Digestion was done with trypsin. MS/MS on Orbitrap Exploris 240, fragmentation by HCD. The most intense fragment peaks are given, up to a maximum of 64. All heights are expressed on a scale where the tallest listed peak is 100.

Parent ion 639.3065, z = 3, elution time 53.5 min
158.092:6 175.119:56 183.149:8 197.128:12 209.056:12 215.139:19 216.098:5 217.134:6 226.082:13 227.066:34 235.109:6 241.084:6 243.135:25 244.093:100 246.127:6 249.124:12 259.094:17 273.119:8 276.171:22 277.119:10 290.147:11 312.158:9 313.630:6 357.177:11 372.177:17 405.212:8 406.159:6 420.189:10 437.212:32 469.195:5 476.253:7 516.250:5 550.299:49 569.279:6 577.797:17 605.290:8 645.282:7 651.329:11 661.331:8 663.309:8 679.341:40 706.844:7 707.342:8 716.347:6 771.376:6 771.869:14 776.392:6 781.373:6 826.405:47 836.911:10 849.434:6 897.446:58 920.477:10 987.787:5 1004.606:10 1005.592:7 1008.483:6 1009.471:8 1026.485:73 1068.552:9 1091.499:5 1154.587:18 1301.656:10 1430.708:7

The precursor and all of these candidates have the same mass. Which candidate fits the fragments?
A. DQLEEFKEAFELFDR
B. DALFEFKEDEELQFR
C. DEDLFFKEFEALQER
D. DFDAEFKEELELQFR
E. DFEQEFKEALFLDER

Answer: A
b and y ions matched in the spectrum: 16 for A, 1 for B, 1 for C, 1 for D and 2 for E.

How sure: 99%
Labelled peaks:
ion	m/z
y1 +R	175.119
y2 +D	290.147
y3 +F	437.212
y4 +L	550.299
y5 +E	679.341
y6 +F	826.405
y7 +A	897.446
y8 +E	1026.485
y9 +K	1154.587
y9^2+	577.797
y10 +F	1301.656
y10^2+	651.329
y11 +E	1430.708
y13^2+ +LE	836.911
b2 +DQ	244.093
b3 +L	357.177
y1-NH3	158.092
y2-NH3	273.119
y3-NH3	420.189
y5-H2O	661.331
y8-H2O	1008.483
y8-NH3	1009.471
y9-NH3^2+	569.279
y11-H2O^2+	706.844
y11-NH3^2+	707.342
y12-H2O^2+	771.376
y12-NH3^2+	771.869
b2-H2O	226.082
b2-NH3	227.066
b4-NH3	469.195
a2	216.098
int(LE-CO)	215.139
int(EE-H2O)	241.084
int(LE)	243.135
int(EF-CO)	249.124
int(EE)	259.094
int(FK)	276.171
int(EF)	277.119
int(LEE)	372.177
int(EFK)	405.212
int(EEF)	406.159
int(FKEA)	476.253